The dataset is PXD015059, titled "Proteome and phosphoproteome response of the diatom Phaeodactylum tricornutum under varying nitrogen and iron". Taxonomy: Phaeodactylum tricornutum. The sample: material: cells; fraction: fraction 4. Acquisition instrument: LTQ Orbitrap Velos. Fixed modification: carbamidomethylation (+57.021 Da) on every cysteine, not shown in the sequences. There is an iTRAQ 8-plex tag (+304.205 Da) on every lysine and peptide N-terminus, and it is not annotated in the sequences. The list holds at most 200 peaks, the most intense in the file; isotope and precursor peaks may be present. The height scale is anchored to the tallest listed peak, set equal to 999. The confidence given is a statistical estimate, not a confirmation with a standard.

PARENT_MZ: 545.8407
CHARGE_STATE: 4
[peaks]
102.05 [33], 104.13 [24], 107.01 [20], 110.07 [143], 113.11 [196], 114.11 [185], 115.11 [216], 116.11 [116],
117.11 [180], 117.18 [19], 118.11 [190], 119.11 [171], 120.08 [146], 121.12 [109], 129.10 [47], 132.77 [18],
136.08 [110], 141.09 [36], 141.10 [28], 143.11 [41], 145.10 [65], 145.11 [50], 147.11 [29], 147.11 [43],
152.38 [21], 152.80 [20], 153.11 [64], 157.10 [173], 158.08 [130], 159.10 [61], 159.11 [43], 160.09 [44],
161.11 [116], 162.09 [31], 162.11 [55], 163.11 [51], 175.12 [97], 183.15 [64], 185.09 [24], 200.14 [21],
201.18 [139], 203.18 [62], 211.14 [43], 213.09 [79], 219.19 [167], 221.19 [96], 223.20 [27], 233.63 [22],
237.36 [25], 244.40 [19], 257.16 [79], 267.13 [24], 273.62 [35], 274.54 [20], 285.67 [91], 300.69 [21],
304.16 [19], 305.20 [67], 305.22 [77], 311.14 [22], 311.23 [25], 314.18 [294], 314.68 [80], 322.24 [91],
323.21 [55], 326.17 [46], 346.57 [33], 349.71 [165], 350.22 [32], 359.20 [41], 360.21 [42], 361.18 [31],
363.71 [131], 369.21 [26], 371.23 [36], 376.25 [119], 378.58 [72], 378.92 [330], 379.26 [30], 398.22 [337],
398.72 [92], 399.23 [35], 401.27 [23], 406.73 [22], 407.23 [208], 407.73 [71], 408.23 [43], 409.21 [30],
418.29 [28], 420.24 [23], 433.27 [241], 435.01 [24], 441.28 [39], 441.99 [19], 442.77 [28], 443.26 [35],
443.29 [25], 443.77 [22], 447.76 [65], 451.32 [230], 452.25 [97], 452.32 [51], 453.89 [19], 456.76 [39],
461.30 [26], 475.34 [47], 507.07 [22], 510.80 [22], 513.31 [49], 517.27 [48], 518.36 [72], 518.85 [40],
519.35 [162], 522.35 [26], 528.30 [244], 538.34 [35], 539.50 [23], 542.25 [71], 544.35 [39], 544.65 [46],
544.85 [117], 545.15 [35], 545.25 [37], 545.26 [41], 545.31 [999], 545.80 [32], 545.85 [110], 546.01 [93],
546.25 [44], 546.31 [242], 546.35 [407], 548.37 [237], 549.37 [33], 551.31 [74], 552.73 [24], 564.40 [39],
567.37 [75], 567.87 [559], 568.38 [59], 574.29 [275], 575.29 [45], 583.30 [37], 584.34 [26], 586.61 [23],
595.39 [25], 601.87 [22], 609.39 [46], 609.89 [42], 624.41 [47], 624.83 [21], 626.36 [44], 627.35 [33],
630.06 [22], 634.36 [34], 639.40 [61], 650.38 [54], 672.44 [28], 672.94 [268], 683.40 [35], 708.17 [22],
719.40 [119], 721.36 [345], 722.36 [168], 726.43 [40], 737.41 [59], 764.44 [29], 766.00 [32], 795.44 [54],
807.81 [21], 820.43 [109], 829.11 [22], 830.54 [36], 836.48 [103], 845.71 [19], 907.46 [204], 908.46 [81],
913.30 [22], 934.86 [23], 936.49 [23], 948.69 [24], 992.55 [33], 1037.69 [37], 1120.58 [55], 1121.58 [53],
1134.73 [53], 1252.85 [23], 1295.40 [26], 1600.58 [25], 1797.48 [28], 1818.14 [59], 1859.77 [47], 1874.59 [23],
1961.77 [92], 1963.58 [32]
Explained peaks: 567.87 y5(2+) | 378.92 y5(3+) | 672.94 y7(2+) | 451.32 y1 | 115.11 reporter | 113.11 reporter | 118.11 reporter | 114.11 reporter | 117.11 reporter | 119.11 reporter | 519.35 y4(2+) | 719.40 b4-H2O | 116.11 reporter | 545.85 precursor(4+) | 121.12 reporter | 836.48 b5 | 452.25 b1 | 305.22 intact tag | 551.31 b2 | 568.38 y5(2+)+i | 737.41 b4 | 650.38 b3 | 1134.73 y5 | 452.32 y1+i | 624.41 y6(2+) | 1037.69 y4 | 346.57 y4(3+) | 766.00 y9(2+) | 379.26 y5(3+)+i
Sequence: M(ox)VVSVPLPPGKK - 0.99
Calculated mass: 2179.3531 Da; Order not fixed by the main ion series: P9-K11